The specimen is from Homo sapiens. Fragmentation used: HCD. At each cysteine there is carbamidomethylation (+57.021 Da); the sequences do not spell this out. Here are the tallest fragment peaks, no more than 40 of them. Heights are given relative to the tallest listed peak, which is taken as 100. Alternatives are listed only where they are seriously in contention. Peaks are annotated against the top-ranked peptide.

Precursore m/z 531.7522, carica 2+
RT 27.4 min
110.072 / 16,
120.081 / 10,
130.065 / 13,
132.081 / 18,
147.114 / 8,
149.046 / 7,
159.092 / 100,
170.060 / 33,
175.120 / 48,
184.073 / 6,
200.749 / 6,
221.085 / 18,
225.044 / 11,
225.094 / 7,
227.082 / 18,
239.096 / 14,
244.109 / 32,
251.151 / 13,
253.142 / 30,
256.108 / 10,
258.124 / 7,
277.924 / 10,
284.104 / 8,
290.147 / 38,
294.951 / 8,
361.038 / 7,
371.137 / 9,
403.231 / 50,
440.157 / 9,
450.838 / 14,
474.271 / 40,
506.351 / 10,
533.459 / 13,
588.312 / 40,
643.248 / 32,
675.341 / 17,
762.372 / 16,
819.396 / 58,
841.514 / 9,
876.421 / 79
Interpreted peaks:
mz,ion
175.120,y(1) +R
290.147,y(2) +D
403.231,y(3) +L
474.271,y(4) +A
588.312,y(5) +N
675.341,y(6) +S
762.372,y(7) +S
819.396,y(8) +G
876.421,y(9) +G
244.109,b(2) +WG
643.248,b(7)-17
159.092,immonium W
Likeliest peptide: WGGSSNALDR
Reliability: high
Lower-ranked matches: none in contention
Modifications: none | Precursor mass error: +0.8 ppm | Cleavages seen: 9 of 9 | Measured neutral mass: 1061.490 Da | Order taken from the database: none